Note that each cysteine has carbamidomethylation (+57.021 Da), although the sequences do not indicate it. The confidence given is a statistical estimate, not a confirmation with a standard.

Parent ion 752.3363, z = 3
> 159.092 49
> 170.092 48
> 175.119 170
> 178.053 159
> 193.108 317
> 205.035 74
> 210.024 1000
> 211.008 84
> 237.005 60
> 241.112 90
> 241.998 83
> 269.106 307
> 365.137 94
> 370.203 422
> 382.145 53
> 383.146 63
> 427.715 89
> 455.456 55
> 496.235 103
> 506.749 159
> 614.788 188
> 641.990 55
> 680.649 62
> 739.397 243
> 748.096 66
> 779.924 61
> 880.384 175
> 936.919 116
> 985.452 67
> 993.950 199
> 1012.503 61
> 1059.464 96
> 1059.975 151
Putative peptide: HMNLWETDTDASN(+0.98)NRFFR
P(correct): 98%
Could also be: none found
Precursor mass error: +0.4 ppm | Backbone bonds with an ion: 9 of 17 | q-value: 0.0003 | Precursor neutral mass: 2253.987 Da
Matched peaks: 159.092 (immonium W) | 175.119 (y1) | 241.112 (a2) | 269.106 (b2) | 365.137 (b3-H2O) | 370.203 (y5^2+) | 383.146 (b3) | 427.715 (y6^2+) | 496.235 (b4) | 506.749 (y8^2+) | 614.788 (y10^2+) | 739.397 (y5) | 880.384 (y14^2+) | 936.919 (y15^2+) | 993.950 (y16^2+) | 1012.503 (y8) | 1059.464 (y17^2+)

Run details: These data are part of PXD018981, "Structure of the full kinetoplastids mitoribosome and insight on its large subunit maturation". Species in the dataset: Leishmania tarentolae and Trypanosoma cruzi cruzi. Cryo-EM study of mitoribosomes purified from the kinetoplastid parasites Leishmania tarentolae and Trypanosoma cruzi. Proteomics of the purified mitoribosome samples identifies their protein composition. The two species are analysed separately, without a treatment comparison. For digestion, trypsin was used. What were the spectra measured on? Q Exactive.